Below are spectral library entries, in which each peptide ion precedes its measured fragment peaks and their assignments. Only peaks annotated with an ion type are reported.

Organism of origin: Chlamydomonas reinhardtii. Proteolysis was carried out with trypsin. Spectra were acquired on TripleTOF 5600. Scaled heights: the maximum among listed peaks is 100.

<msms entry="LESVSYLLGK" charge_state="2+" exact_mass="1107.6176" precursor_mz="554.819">
<mz>136.0745 147.1106 204.1317 243.1325 317.2163 330.1648 424.7519 593.3598 680.4008 779.4631 866.4919 995.5359</mz>
<relInt>16.4 32.9 32.9 32.9 65.7 49.3 16.4 16.4 82.2 32.9 100.0 32.9</relInt>
<ann>"Y immonium" "y1" "y2" "b2" "y3" "b3" "y8-H2O^2" "y5" "y6" "y7" "y8" "y9"</ann>
</msms>
ID confidence: 99%

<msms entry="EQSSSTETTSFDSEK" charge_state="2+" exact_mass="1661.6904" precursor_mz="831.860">
<mz>240.0960 241.0839 258.1086 327.1275 363.1827 478.2113 712.3232 813.3544 914.4112 1144.4965 1405.5814</mz>
<relInt>100.0 25.0 25.0 50.0 25.0 50.0 25.0 25.0 50.0 25.0 25.0</relInt>
<ann>"b2-H2O" "b2-NH3" "b2" "b3-H2O" "y3" "y4" "y6" "y7" "y8" "y10" "y13"</ann>
</msms>
ID confidence: 99%

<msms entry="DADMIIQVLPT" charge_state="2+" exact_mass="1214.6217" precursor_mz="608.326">
<mz>217.1207 302.0940 341.2229 431.1987 433.1422 546.2330 886.4403</mz>
<relInt>100.0 66.6 33.3 33.3 33.3 100.0 33.3</relInt>
<ann>"y2" "b3" "internal IQV" "internal ADMI" "b4" "b5" "b8"</ann>
</msms>
ID confidence: 99%